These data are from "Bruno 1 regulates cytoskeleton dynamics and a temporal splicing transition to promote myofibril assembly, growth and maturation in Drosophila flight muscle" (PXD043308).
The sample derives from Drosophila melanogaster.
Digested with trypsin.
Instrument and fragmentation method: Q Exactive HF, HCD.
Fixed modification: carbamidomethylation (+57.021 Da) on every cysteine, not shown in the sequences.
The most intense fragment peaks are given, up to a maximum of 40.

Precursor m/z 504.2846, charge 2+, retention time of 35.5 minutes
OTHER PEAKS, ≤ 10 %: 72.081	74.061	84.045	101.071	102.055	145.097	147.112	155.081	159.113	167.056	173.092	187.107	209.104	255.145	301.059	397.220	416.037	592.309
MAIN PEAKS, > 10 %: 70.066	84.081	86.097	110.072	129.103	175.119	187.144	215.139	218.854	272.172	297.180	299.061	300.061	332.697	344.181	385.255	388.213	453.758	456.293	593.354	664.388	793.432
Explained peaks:
- imm P, 70.066
- a1, 74.061
- imm E-18, 84.045
- imm L/I, 86.097
- imm E, 102.055
- imm H, 110.072
- y1, 175.119
- a2, 187.144
- int. AH, 209.104
- b2, 215.139
- y2-17, 255.145
- y2, 272.172
- y5(2+), 297.180
- y6(2+), 332.697
- b3, 344.181
- y3, 385.255
- y7-18(2+), 388.213
- y7(2+), 397.220
- y8(2+), 453.758
- y4, 456.293
- y5, 593.354
- y6, 664.388
- y7, 793.432
First choice: TLEAHALPR (99%)
Mods: none
Formula: C44H74N14O13
Share of listed intensity explained: 75%
Protein match: Pyruvate dehydrogenase E1 component subunit beta, mitochondrial (Pdhb, Q7K5K3)
Taxon: Drosophila melanogaster
Observed mass: 1006.555 Da
Order not shown by the fragments: none